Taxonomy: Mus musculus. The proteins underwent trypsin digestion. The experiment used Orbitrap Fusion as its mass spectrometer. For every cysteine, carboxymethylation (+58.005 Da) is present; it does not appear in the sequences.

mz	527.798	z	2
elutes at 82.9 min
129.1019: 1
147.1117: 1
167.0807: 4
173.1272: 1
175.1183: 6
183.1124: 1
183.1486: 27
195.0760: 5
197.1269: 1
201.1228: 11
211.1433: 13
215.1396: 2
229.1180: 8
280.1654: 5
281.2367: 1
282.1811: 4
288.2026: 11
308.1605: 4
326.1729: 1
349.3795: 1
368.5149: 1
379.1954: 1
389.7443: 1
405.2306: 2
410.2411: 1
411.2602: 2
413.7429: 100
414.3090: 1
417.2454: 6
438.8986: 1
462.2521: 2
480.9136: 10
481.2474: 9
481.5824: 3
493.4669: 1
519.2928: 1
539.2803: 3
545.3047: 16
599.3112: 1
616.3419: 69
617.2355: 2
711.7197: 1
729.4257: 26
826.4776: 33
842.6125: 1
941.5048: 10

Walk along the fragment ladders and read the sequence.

The precursor ion (m/z 527.798, charge 2+) has a neutral mass of 1053.581 Da.

The y ladder begins at 19.018 (water plus a proton) and is read from the C-terminus:
y1 175.1183: +156.1005 = R
y2 288.2026: +113.0843 = L/I
y3 417.2454: +129.0428 = E
y4 545.3047: +128.0593 = Q
y5 616.3419: +71.0372 = A
y6 729.4257: +113.0838 = L/I
y7 826.4776: +97.0519 = P
y8 941.5048: +115.0272 = possibly D
What is left from the last y ion to MH+: 113.08 = L/I

b ions in order from the N-terminus, measured from a proton (1.007):
b2 229.1180: +228.1107 = a gap that could be D + L/I, or E + V, or M + P
b3 326.1729: +97.0549 = P

The steps fix L[gap 115.0272]PLAQELR, where a mass stands for residues that they leave open. L stands for leucine or isoleucine, which have the same mass.

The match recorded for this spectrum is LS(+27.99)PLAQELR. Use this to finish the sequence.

S(+27.99) weighs 115.027, for the gap of 115.0272.
Whole peptide: calculated 1053.582 Da, measured 1053.581.

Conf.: 85%
Runners-up: (+27.99)-LSPLAQELR, 5%
Annotated peaks (first sequence): 175.1183 [y1], 288.2026 [y2], 417.2454 [y3], 545.3047 [y4], 616.3419 [y5], 729.4257 [y6], 826.4776 [y7], 413.7429 [y7(2+)], 941.5048 [y8], 229.1180 [b2], 326.1729 [b3], 599.3112 [y5-NH3], 405.2306 [y7-NH3(2+)], 462.2521 [y8-H2O(2+)], 308.1605 [b3-H2O], 201.1228 [a2], 183.1486 [int. PL-CO], 211.1433 [int. PL], 282.1811 [int. PLA], 410.2411 [int. PLAQ], 539.2803 [int. PLAQE]